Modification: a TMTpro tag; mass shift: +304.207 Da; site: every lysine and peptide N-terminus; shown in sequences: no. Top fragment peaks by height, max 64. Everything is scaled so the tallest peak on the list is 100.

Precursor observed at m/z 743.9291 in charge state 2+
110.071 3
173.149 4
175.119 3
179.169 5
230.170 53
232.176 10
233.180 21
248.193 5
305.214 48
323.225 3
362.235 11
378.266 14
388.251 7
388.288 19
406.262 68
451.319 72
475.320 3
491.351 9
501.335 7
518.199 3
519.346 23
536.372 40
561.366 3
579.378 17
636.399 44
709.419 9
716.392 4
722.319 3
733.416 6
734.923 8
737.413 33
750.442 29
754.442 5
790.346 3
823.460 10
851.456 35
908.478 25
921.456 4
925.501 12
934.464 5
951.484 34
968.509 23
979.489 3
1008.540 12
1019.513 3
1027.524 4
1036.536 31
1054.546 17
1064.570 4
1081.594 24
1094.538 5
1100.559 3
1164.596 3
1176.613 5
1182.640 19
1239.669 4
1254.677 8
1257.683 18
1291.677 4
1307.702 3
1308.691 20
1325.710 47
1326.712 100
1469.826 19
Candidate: TLW(diox)NGQK (probable, 90%)
Calculated mass: 1485.8437 Da
Precursor error: -0.0 ppm
Backbone bonds with an ion: 6 of 6
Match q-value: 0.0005
Ion assignments: 451.32 y(1), 406.26 b(1), 305.21 cleaved tag, 636.40 y(3), 851.46 b(4), 951.48 y(5)-NH3, 737.41 b(3), 1036.54 b(6), 750.44 y(4), 908.48 b(5), 1081.59 y(6), 968.51 y(5), 519.35 b(2), 579.38 y(2), 378.27 a(1), 1008.54 a(6), 823.46 a(4), 709.42 a(3), 491.35 a(2), 734.92 precursor-H2O²⁺, 501.34 b(2)-H2O, 733.42 y(4)-NH3, 1064.57 y(6)-NH3, 1019.51 b(6)-NH3, 561.37 y(2)-H2O, 518.20 int. W(diox)NGQ

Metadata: The origin of the sample is Mus musculus. Experimental condition: strain: C57BL/6J; genotype: wild type; mixed in run: ages 6, 15, 24 and 30 months. Enzymatic digestion was performed using trypsin. The instrument used was Orbitrap Fusion Lumos.